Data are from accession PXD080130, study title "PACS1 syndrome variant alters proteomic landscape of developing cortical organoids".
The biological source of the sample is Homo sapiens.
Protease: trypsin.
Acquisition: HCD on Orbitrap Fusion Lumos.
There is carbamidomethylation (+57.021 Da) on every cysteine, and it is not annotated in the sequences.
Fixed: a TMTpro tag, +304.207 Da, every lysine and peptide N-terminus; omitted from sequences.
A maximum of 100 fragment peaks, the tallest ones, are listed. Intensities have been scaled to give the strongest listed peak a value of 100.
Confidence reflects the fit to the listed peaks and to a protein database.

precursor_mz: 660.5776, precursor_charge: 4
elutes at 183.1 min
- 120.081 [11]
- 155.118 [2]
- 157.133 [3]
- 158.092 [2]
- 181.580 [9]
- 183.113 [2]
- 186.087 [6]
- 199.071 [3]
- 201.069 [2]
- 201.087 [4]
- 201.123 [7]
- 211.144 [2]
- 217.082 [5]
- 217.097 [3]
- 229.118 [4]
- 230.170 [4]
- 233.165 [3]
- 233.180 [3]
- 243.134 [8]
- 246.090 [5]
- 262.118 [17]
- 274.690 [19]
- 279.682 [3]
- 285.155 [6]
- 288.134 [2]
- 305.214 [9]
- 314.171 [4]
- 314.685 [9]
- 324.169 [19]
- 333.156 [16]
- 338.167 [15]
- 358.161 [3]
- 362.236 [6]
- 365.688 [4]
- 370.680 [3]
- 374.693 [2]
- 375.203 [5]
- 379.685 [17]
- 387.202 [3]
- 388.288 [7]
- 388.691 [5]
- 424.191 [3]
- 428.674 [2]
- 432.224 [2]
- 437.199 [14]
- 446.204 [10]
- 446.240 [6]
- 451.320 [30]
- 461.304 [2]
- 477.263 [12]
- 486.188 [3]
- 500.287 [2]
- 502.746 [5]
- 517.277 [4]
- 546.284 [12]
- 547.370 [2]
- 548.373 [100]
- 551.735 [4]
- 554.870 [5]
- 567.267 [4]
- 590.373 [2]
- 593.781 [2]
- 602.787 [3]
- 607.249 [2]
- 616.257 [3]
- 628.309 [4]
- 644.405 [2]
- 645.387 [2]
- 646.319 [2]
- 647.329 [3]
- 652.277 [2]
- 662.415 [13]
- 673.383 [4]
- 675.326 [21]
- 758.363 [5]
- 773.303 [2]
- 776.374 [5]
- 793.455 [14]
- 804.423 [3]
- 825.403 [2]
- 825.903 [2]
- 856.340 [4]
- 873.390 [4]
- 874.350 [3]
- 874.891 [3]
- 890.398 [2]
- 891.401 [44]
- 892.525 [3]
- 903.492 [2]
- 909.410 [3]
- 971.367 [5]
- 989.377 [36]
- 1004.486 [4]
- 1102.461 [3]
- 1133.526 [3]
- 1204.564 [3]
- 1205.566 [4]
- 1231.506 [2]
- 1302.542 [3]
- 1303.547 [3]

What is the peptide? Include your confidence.
GDS(+79.97)ETDLEALFNAVMNPK
Confidence: secure, 99%
Next best: none close

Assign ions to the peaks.
120.081: Imm-F
158.092: int(NA-28)
186.087: int(NA)
199.071: int(TD-18)
201.087: int(EA)
201.123: int(DL-28)
217.082: int(TD)
229.118: int(DL)
243.134: int(LE)
246.090: int(MN)
262.118: int(FN)
274.690: y2(2+)
285.155: int(NAV)
305.214: intact tag
314.171: int(LEA)
333.156: int(FNA)
358.161: int(DLE)
362.236: b1
375.203: int(LFN)
432.224: int(FNAV)
446.240: int(ALFN)
451.320: y1
477.263: b2
546.284: b3-98
548.373: y2
644.405: y3-18
645.387: y3-17
662.415: y3
675.326: b4-98
773.303: b4
776.374: b5-98
793.455: y4
856.340: b5-18
874.350: b5
891.401: b6-98
892.525: y5
971.367: b6-18
989.377: b6
1004.486: b7-98
1102.461: b7
1133.526: b8-98
1204.564: b9-98
1205.566: b9-98 iso1
1231.506: b8
1302.542: b9
1303.547: b9 iso1

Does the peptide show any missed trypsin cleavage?
No.

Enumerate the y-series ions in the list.
y1, y2, y3, y4 and y5.

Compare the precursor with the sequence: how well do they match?
Calculation gives m/z 660.5784, hence an error of -1.3 ppm.

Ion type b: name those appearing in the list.
b1, b2, b4, b5, b6, b7, b8 and b9.